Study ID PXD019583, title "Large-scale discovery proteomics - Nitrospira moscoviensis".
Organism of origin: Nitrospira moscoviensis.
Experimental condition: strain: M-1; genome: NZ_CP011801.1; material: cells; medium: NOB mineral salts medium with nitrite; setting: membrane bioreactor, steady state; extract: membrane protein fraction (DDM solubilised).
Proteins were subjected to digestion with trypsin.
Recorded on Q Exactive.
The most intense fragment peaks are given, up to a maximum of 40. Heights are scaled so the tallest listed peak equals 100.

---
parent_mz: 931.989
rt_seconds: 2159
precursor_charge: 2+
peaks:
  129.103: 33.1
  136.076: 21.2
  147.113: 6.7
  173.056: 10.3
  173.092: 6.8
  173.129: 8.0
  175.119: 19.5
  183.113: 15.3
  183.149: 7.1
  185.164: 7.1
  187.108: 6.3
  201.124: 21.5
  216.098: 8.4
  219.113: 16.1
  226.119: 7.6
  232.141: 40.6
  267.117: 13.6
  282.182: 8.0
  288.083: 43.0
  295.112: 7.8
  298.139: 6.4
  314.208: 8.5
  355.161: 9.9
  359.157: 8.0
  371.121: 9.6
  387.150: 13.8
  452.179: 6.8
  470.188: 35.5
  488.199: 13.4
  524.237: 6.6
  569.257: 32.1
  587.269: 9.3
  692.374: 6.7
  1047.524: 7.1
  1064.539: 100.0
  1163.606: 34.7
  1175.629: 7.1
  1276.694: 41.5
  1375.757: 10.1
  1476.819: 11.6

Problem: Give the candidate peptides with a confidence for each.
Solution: DGDVTVIVPFVTATTDGR
How sure: 90%

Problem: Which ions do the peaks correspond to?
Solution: 1064.539 is y10; 288.083 is b3; 1276.694 is y12; 232.141 is y2; 470.188 is b5-H2O; 1163.606 is y11; 569.257 is b6-H2O; 201.124 is internal VT; 175.119 is y1; 183.113 is internal VT-H2O; 387.150 is b4; 488.199 is b5; 1476.819 is y14; 173.056 is b2; 1375.757 is y13; 587.269 is b6; 314.208 is internal TVI; 359.157 is a4; 173.129 is internal VT-CO; 173.092 is internal TA